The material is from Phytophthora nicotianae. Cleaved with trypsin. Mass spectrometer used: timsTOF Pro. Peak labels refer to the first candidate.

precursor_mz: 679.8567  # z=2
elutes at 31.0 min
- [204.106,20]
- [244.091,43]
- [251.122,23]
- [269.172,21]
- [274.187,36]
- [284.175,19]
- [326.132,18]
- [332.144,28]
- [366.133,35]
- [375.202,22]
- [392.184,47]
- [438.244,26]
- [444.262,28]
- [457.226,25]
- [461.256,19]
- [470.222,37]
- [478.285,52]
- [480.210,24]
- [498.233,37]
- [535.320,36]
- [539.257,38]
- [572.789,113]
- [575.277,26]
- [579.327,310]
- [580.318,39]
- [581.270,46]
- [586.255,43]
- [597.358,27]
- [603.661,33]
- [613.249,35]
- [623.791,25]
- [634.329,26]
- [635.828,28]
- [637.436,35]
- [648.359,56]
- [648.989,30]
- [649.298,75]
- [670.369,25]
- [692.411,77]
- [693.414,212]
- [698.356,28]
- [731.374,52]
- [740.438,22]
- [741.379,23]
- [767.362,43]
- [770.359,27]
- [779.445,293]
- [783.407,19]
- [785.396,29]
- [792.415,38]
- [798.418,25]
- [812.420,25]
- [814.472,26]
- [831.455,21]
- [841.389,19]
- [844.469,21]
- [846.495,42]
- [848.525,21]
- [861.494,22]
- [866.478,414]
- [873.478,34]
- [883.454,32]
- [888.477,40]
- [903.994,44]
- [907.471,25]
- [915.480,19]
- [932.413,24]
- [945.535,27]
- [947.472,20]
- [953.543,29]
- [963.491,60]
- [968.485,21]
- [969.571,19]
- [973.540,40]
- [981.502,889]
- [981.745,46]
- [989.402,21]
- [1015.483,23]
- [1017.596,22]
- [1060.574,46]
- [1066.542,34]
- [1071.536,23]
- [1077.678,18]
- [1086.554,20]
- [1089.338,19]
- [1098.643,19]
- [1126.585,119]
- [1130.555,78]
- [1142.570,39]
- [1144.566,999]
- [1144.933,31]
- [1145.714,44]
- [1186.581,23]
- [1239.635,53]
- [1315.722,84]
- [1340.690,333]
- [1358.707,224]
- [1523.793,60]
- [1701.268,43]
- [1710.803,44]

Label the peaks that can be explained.
274.187: y2
366.133: int. YDS
392.184: int. LYD
461.256: y4-NH3
572.789: y10++
579.327: y5
692.411: y6
779.445: y7
866.478: y8
963.491: y9-H2O
981.502: y9
1144.566: y10
1239.635: y11-H2O
1358.707: prec

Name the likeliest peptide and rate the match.
TLYDSSLTFGVR
Estimated confidence: 99%

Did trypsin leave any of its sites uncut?
No.

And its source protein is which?
Axonemal dynein light intermediate polypeptide 1 (AM587_10013630, A0A0W8BZB8), residues 404 to 415 (other genes whose proteins hold it: 2).